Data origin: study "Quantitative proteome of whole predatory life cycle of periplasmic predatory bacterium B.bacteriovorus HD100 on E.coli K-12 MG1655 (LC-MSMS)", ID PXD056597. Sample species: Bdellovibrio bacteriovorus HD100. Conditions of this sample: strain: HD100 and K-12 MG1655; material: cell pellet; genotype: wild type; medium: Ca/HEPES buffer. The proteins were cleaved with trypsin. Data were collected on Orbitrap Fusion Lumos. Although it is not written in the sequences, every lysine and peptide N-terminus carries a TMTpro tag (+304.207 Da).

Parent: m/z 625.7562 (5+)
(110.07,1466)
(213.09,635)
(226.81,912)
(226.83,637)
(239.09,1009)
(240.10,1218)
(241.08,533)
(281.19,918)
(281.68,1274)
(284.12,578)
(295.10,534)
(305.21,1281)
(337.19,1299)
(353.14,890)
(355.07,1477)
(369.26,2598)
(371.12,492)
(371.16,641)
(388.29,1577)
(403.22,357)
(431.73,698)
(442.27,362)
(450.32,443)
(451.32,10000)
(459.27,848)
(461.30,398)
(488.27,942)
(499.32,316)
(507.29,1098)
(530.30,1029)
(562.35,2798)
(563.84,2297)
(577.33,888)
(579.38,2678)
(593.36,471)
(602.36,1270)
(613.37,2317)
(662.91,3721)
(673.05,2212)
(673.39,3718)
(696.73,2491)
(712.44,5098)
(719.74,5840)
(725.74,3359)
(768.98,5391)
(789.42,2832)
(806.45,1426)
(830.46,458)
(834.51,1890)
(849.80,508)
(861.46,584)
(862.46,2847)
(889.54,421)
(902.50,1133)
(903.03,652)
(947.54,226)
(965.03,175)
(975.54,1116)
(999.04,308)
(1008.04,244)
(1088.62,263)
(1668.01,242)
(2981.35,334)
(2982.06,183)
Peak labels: 451.32 (y1 +K) | 579.38 (y2 +Q) | 369.26 (b1²⁺ +K) | 499.32 (b3²⁺ +PY) | 563.84 (b4²⁺ +E) | 613.37 (b5²⁺ +V) | 662.91 (b6²⁺ +V) | 712.44 (b7²⁺ +V) | 768.98 (b8²⁺ +L) | 1668.01 (b9 +M) | 834.51 (b9²⁺) | 903.03 (b10²⁺ +H) | 602.36 (b10³⁺) | 673.05 (b12³⁺ +PD) | 696.73 (b13³⁺ +A) | 725.74 (b14³⁺ +S) | 806.45 (b16³⁺ +LE) | 562.35 (y2-NH3) | 281.68 (y2-NH3²⁺) | 213.09 (int(PD)) | 284.12 (int(PDA)) | 371.16 (int(PDAS)) | 110.07 (imm H) | 305.21 (tag ion) | 673.39 (b12³⁺ 13C)
Proposed peptide: KPYEVVVLMHPDASLEEQK
How sure: 99%
Chemical formula: C123[13C]21H233N27[15N]6O40S
Theoretical neutral mass: 3123.7460 Da
Cleavages seen: 15 of 18
Species: Bdellovibrio bacteriovorus
Neutral mass: 3123.745 Da
Residues the ladder does not order: P2-Y3, P11-D12, L15-E16
Probable co-eluting peptide: GASGIDGLLSTAAGVQR (3+), giving 459.27 (y4) | 530.30 (y5) | 577.33 (b4) | 789.42 (y8) | 862.46 (b7) | 902.50 (y9) | 975.54 (b8) | 1088.62 (b9)